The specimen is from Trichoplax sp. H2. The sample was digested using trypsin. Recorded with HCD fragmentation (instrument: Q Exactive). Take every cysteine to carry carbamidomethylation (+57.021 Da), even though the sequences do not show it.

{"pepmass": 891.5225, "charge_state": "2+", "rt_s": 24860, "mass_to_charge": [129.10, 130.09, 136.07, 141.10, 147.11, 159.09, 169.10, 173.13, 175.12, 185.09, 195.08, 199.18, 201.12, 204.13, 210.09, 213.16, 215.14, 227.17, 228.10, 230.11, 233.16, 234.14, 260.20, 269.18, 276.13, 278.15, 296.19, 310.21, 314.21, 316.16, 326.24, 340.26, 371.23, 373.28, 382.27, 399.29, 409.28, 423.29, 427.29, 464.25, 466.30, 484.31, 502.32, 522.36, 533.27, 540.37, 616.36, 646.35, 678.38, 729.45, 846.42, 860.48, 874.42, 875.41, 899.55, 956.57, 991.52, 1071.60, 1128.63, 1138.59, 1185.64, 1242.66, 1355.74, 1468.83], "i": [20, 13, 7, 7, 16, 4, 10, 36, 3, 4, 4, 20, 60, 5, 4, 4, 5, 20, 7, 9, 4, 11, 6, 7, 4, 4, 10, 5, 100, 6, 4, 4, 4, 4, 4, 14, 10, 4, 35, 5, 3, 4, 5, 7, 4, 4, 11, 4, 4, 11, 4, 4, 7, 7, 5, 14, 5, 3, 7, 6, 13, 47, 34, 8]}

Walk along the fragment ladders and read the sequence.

The precursor's neutral mass is 1781.030 Da, given m/z 891.5225 and charge 2+.

Start at 19.018 (water plus a proton) and follow the y series from the C-terminus:
y1 147.11: +128.09 = K
y2 260.20: +113.09 = L/I
y3 373.28: +113.08 = L/I
y4 502.32: +129.04 = E
y5 616.36: +114.04 = N
y6 729.45: +113.09 = L/I
y8 899.55: +170.10 = a gap that fits A + V, or G + L/I (order open)
y9 956.57: +57.02 = G
y10 1071.60: +115.03 = D
y11 1128.63: +57.03 = G
y12 1185.64: +57.01 = G
y13 1242.66: +57.02 = G
y14 1355.74: +113.08 = L/I
y15 1468.83: +113.09 = L/I
How far from the last y ion to MH+? 313.21 = an unread stretch

b ions: N-terminus first, starting mass one proton (1.007):
b2 201.12: +200.11 = a gap that fits L/I + S, or T + V (order open)
b3 314.21: +113.09 = L/I
b4 427.29: +113.08 = L/I
b5 540.37: +113.08 = L/I

Together the steps give <gap 200.11>LLLGGGDG<gap 170.10>LNELLK, with each open stretch written as its mass. Any L could be I.

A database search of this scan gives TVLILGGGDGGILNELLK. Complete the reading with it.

200.11: TV, 200.116 by calculation
170.10: GI, 170.106 by calculation
Peptide mass: 1781.030 Da (calculated).

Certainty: 0.99
Peak assignments: 147.11: y1 | 260.20: y2 | 373.28: y3 | 502.32: y4 | 616.36: y5 | 729.45: y6 | 899.55: y8 | 956.57: y9 | 1071.60: y10 | 1128.63: y11 | 1185.64: y12 | 1242.66: y13 | 1355.74: y14 | 678.38: y14^2 | 1468.83: y15 | 201.12: b2 | 314.21: b3 | 427.29: b4 | 540.37: b5 | 129.10: y1-H2O | 130.09: y1-NH3 | 484.31: y4-H2O | 296.19: b3-H2O | 409.28: b4-H2O | 522.36: b5-H2O | 173.13: a2 | 399.29: a4 | 199.18: int. LI-CO | 213.16: int. VL | 227.17: int. LI | 326.24: int. VLI | 340.26: int. LIL